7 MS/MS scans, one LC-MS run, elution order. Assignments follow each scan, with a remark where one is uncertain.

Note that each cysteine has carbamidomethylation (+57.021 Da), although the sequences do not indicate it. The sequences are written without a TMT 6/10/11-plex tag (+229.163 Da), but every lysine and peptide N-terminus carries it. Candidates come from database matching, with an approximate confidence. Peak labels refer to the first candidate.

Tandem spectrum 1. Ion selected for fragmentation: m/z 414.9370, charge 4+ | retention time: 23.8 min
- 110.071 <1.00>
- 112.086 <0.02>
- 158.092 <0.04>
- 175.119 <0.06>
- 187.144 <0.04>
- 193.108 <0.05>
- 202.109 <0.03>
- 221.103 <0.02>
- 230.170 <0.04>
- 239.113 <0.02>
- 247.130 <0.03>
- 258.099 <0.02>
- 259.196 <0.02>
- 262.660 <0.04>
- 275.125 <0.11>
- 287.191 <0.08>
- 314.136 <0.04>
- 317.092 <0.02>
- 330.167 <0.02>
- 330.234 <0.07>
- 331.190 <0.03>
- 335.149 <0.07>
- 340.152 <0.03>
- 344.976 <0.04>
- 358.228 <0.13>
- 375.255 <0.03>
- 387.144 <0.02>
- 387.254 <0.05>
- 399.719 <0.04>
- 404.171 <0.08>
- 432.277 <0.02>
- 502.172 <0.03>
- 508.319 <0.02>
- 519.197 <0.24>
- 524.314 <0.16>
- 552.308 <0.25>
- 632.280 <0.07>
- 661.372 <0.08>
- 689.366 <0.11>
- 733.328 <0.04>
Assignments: {"175.119": "y1", "335.149": "y2", "287.191": "b1", "358.228": "b2", "552.308": "b4", "689.366": "b5", "158.092": "y1-NH3", "404.171": "y3-H3PO4", "519.197": "y4-H3PO4", "632.280": "y5-H3PO4", "733.328": "y6-H3PO4", "259.196": "a1", "330.234": "a2", "387.254": "a3", "524.314": "a4", "661.372": "a5", "221.103": "int(HT-H2O)", "239.113": "int(HT)", "247.130": "int(HH-CO)", "275.125": "int(HH)", "330.167": "int(TLD)", "110.071": "imm. H", "112.086": "imm. R-NH3", "230.170": "cleaved tag"}
Candidate: GAGHHHTLDS(ph)CR (0.99)
Theoretical neutral mass: 1655.7191 Da

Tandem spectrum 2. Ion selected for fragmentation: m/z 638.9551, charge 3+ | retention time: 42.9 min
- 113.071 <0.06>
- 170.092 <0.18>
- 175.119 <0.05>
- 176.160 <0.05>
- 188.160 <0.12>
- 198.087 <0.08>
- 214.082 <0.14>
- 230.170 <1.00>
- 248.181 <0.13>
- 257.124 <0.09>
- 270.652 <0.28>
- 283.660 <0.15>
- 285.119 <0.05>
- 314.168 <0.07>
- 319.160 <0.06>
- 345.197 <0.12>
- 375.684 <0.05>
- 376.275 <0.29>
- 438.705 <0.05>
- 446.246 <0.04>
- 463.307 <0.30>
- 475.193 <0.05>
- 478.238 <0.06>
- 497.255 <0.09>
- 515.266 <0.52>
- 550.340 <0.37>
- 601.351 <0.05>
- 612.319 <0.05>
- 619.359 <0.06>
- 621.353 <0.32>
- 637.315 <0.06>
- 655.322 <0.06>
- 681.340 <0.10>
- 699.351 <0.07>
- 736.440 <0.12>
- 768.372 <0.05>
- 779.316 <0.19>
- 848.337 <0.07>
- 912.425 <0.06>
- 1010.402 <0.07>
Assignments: {"376.275": "y1", "463.307": "y2", "550.340": "y3", "736.440": "y5", "345.197": "b1", "446.246": "b2", "619.359": "y4-H2O", "515.266": "b3-H3PO4", "612.319": "b4-H3PO4", "699.351": "b5-H3PO4", "779.316": "b5-H2O", "1010.402": "b8-H3PO4", "230.170": "cleaved tag"}
Candidate: DTS(ph)PSSGS(ph)AVSSSK (0.45); else DTS(ph)PSS(ph)GSAVSSSK (0.35); else DTS(ph)PS(ph)SGSAVSSSK (0.10)

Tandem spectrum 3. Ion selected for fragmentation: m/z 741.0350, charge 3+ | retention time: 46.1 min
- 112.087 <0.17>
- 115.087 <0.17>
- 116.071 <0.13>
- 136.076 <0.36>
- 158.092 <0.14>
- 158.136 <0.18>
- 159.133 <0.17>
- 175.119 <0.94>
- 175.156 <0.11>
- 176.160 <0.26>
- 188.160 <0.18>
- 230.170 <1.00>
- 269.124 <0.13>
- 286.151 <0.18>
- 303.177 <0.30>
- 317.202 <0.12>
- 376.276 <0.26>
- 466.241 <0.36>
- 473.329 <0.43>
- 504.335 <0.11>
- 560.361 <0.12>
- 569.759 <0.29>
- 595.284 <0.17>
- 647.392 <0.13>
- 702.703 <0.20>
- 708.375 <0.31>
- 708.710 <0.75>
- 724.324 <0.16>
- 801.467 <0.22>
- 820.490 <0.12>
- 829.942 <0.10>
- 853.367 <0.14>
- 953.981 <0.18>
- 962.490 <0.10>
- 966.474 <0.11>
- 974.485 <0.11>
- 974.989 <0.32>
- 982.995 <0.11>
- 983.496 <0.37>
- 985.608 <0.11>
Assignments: {"175.119": "y1", "303.177": "y2", "466.241": "y3", "595.284": "y4", "724.324": "y5", "853.367": "y6", "569.759": "y8^2", "317.202": "b1", "158.092": "y1-NH3", "286.151": "y2-NH3", "985.608": "b5-H3PO4", "708.375": "precursor-H3PO4^3", "112.087": "imm. R-NH3", "136.076": "imm. Y", "230.170": "cleaved tag", "708.710": "precursor-H3PO4^3 isotope"}
Candidate: SKS(ph)IEEREEEYQR (0.90); else S(ph)KSIEEREEEYQR (0.05)
Theoretical neutral mass: 2220.0829 Da

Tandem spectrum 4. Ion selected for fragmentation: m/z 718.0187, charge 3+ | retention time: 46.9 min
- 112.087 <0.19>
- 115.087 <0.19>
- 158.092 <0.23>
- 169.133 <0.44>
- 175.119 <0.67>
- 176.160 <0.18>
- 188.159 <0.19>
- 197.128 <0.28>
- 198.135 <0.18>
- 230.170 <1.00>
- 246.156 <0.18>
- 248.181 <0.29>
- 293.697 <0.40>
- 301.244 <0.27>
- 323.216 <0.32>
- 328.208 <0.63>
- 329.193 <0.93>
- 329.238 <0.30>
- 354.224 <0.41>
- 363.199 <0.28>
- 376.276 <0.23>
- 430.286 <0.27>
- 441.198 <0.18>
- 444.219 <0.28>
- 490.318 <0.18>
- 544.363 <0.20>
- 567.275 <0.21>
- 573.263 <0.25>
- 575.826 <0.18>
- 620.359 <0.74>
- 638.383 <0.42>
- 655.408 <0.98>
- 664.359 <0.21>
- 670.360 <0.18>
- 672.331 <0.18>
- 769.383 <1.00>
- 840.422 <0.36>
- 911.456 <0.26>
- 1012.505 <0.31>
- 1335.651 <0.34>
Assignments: {"175.119": "y1", "246.156": "y2", "329.238": "b1", "430.286": "b2", "293.697": "b3^2", "158.092": "y1-NH3", "329.193": "y3-CH4SO", "444.219": "y4-CH4SO", "573.263": "y5-CH4SO", "672.331": "y6-CH4SO", "769.383": "y7-CH4SO", "840.422": "y8-CH4SO", "911.456": "y9-CH4SO", "1012.505": "y10-CH4SO", "1335.651": "y13-CH4SO", "655.408": "b4-H3PO4", "328.208": "b4-H3PO4^2", "575.826": "b9-H3PO4^2", "301.244": "a1", "441.198": "int(PVED)", "567.275": "int(PPETAA)", "112.087": "imm. R-NH3", "230.170": "cleaved tag"}
Candidate: VTRS(ph)PPETAAPVEDM(ox)AR (0.90)
Theoretical neutral mass: 2151.0234 Da

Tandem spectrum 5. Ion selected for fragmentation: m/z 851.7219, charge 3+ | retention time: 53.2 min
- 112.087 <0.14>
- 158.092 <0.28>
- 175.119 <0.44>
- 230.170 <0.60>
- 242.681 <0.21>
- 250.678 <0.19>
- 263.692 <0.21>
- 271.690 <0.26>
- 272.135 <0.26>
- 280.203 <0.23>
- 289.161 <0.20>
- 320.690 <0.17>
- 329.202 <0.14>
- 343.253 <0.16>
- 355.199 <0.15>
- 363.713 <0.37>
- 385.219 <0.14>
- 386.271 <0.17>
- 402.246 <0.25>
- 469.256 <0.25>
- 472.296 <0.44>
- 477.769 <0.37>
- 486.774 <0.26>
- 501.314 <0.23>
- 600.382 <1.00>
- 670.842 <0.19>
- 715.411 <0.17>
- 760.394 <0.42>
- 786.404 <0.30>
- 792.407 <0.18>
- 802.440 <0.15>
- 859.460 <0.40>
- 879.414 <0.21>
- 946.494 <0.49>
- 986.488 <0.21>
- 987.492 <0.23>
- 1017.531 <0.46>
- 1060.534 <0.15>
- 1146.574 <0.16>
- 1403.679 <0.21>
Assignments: {"175.119": "y1", "289.161": "y3", "402.246": "y4", "501.314": "y5", "600.382": "y6", "715.411": "y7", "802.440": "y8", "859.460": "y9", "946.494": "y10", "1017.531": "y11", "1146.574": "y12", "386.271": "b1", "271.690": "b2^2", "329.202": "b3^2", "158.092": "y1-NH3", "272.135": "y3-NH3", "385.219": "y4-NH3", "1403.679": "y15-H3PO4", "320.690": "b3-NH3^2", "363.713": "b4-H3PO4^2", "477.769": "b6-H3PO4^2", "112.087": "imm. R-NH3", "230.170": "cleaved tag"}
Candidate: RRDS(ph)LDSST(ph)EASGSDVVLGGR (0.50); else RRDS(ph)LDSS(ph)TEASGSDVVLGGR (0.25); else RRDS(ph)LDS(ph)STEASGSDVVLGGR (0.20)

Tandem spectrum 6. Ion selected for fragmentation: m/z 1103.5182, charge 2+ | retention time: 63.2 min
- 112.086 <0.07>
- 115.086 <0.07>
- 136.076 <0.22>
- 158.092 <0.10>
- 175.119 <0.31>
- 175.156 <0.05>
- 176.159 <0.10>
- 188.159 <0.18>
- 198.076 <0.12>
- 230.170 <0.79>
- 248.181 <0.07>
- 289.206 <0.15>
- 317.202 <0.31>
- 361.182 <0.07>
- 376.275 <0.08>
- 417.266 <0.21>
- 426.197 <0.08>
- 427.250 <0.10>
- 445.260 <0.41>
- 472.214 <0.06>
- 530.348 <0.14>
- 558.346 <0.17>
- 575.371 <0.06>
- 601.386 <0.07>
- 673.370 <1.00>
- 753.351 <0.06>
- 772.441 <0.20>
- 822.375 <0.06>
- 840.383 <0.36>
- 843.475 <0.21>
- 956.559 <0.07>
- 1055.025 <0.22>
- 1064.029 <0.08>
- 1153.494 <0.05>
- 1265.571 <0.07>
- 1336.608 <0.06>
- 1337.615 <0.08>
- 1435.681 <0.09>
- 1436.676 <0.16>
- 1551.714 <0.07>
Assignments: {"175.119": "y1", "361.182": "y3", "753.351": "y6", "840.383": "y7", "317.202": "b1", "445.260": "b2", "558.346": "b3", "673.370": "b4", "772.441": "b5", "843.475": "b6", "956.559": "b7", "158.092": "y1-NH3", "472.214": "y4-NH3", "822.375": "y7-H2O", "1265.571": "y11-H3PO4", "1336.608": "y12-H3PO4", "427.250": "b2-H2O", "289.206": "a1", "417.266": "a2", "530.348": "a3", "112.086": "imm. R-NH3", "136.076": "imm. Y", "230.170": "cleaved tag", "1337.615": "y12-H3PO4 isotope"}
Candidate: SQIDVALS(ph)QDSTYQGER (0.90); else SQIDVALSQDS(ph)TYQGER (0.05)
Theoretical neutral mass: 2205.0154 Da

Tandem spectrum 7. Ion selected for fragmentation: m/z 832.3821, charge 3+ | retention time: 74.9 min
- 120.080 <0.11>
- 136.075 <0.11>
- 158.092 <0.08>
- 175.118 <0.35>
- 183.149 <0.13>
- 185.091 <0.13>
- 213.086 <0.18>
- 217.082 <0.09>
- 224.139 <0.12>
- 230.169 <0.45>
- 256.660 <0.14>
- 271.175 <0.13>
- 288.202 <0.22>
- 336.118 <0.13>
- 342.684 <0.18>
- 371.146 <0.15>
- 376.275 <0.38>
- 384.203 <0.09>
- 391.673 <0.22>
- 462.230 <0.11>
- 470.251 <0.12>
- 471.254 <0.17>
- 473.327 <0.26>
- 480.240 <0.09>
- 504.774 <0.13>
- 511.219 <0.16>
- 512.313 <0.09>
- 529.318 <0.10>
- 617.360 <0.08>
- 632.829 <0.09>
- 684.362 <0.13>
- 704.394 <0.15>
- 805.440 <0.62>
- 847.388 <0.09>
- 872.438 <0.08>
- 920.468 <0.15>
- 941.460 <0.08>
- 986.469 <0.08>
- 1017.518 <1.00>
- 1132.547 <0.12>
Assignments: {"175.118": "y1", "288.202": "y2", "617.360": "y5", "704.394": "y6", "805.440": "y7", "920.468": "y8", "1017.518": "y9", "1132.547": "y10", "391.673": "b5^2", "158.092": "y1-NH3", "271.175": "y2-NH3", "512.313": "b3-H3PO4", "256.660": "b3-H3PO4^2", "684.362": "b5-H3PO4", "342.684": "b5-H3PO4^2", "872.438": "b7-H3PO4", "847.388": "b14-H3PO4^2", "185.091": "int(DP-CO)", "213.086": "int(DP)", "217.082": "int(DT)", "230.169": "cleaved tag"}
Candidate: RGS(ph)GDTSS(ph)LIDPDTSLSELR (0.85); else RGS(ph)GDTS(ph)SLIDPDTSLSELR (0.05)
Theoretical neutral mass: 2494.1192 Da

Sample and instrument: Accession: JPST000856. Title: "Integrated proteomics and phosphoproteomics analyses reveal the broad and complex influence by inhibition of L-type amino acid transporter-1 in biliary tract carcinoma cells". Sample origin: Homo sapiens. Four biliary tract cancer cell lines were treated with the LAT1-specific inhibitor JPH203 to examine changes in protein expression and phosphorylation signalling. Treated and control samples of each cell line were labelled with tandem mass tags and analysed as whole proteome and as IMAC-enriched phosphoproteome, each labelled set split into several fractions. Sample conditions: strain: KKU-213; material: biliary tract cancer cells; extract: IMAC phosphopeptide enrichment. Peptides were produced with trypsin as the protease. Acquisition instrument: Q Exactive.